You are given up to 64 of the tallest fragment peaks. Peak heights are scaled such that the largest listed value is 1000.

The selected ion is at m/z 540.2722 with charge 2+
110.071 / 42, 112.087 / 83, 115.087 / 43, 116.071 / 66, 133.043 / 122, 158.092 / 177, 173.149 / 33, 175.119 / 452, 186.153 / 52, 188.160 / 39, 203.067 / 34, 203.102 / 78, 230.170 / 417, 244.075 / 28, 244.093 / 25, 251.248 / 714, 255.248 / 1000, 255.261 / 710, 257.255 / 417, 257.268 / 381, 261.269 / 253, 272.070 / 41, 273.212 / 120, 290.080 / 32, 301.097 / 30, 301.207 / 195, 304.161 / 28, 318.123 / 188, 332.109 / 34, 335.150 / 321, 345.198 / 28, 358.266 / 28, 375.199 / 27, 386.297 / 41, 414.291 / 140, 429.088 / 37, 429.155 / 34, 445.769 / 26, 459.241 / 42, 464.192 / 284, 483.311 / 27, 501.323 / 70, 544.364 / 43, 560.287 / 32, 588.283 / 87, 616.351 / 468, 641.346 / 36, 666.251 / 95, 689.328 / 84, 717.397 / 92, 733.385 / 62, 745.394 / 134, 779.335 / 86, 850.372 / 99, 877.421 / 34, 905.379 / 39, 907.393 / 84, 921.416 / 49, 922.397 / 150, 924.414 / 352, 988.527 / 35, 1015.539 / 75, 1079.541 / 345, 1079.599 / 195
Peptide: (+229.16)-AISDEC(+57.02)R (confidence 99%)
Modified residues: a TMT 6/10/11-plex tag on the N-terminus and carbamidomethylation on C6 | Formula: C40[13C]4H75N12[15N]O16S | Explained intensity: 40% | Cleavages seen: 6 of 6 | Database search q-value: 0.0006
Assignments: 112.087 is immonium R-NH3; 133.043 is immonium C(cam); 158.092 is y1-NH3; 175.119 is y1; 230.170 is cleaved tag; 273.212 is a1; 301.207 is b1; 318.123 is y2-NH3; 332.109 is internal-SDE; 335.150 is y2; 386.297 is a2; 414.291 is b2; 464.192 is y3; 483.311 is b3-H2O; 501.323 is b3; 616.351 is b4; 666.251 is y5; 717.397 is a5; 745.394 is b5; 779.335 is y6; 1079.541 is precursor

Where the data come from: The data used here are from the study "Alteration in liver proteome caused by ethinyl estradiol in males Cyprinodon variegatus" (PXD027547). Origin (species): Cyprinodon variegatus. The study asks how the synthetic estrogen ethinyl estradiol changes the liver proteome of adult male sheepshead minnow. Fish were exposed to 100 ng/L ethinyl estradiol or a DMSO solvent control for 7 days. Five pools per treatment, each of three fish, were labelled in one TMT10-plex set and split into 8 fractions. Experimental condition: run type: fraction series; material: liver; sex: male; TMT mix: 5 ethinyl estradiol 100 ng/L pools and 5 solvent control (DMSO) pools; time: 7 days exposure. The protease used was trypsin. Instrument = LTQ Orbitrap Elite.